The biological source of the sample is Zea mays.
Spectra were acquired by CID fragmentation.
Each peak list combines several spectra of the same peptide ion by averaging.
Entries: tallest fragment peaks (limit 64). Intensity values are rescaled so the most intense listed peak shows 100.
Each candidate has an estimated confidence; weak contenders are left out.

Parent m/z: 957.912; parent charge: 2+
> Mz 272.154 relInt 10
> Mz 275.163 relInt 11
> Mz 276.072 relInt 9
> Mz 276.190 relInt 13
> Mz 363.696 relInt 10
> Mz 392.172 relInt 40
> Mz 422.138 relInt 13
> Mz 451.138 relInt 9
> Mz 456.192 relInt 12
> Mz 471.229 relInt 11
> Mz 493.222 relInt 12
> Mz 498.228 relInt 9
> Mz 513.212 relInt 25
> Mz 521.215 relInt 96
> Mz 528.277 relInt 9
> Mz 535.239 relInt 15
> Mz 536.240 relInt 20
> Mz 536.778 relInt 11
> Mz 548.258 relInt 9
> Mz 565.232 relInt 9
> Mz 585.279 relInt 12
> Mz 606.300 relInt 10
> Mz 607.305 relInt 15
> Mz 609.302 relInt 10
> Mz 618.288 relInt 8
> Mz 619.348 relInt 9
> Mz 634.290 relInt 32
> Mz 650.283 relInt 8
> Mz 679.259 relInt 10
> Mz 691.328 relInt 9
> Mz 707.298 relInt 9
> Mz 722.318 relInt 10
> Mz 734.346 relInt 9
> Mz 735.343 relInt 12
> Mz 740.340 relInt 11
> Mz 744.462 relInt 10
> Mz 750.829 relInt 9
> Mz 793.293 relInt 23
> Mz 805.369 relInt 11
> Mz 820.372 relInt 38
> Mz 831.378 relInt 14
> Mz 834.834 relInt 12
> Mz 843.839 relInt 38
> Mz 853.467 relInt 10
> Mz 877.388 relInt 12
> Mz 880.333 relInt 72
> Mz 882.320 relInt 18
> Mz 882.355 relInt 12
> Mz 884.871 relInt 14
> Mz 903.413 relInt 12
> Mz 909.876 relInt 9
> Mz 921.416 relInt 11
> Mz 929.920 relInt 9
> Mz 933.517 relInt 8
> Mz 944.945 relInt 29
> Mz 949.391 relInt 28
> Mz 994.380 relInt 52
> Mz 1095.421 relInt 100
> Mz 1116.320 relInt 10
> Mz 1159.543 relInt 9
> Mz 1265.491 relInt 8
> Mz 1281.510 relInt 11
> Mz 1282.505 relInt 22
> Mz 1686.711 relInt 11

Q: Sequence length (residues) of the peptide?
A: The peptide is 16 residues long.

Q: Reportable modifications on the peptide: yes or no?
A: Yes, report carbamidomethylation on C13.

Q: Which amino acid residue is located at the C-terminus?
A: Lysine (K)

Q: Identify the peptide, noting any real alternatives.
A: VEYELWTNSNDEC[Carbamidomethyl]GAK
Certainty: 99%

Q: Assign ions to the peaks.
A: 275.163: y3, 392.172: b3, 493.222: a4, 521.215: b4, 606.300: a5, 634.290: b5, 679.259: y6, 793.293: y7, 820.372: b6, 834.834: y14-18^2, 843.839: y14^2, 880.333: y8, 903.413: b7-18, 921.416: b7, 949.391: parent-17^2, 994.380: y9, 1095.421: y10, 1281.510: y11, 1686.711: y14